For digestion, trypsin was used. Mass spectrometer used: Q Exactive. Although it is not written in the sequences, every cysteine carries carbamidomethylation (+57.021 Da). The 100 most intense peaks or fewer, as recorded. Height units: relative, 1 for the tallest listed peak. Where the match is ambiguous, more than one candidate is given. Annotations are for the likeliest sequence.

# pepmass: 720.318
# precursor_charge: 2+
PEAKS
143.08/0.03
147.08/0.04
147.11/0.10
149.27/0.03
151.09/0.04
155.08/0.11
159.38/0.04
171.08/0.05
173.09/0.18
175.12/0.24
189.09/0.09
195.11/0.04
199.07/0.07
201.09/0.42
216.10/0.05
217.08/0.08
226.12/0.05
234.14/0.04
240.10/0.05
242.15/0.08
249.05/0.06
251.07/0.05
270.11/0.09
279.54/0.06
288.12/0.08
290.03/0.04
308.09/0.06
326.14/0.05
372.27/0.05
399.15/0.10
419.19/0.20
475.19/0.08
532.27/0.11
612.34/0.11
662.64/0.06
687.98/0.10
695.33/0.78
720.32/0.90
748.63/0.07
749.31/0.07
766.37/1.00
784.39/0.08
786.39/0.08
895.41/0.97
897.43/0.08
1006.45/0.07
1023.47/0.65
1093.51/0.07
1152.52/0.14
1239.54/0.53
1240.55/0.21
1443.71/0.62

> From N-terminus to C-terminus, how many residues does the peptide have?
Length: 12 residues.

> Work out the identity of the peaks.
419.19 y3 +RED; 532.27 y4 +L; 695.33 y5 +Y; 766.37 y6 +A; 895.41 y7 +E; 1023.47 y8 +Q; 1152.52 y9 +E; 1239.54 y10 +S; 201.09 b2 +AE; 288.12 b3 +S; 1006.45 y8-NH3; 270.11 b3-H2O; 399.15 b4-H2O; 173.09 a2; 189.09 internal ES-CO; 199.07 internal ES-H2O; 217.08 internal ES

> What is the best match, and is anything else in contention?
AESEQEAYLRED
Match confidence: 99%
Close rivals: -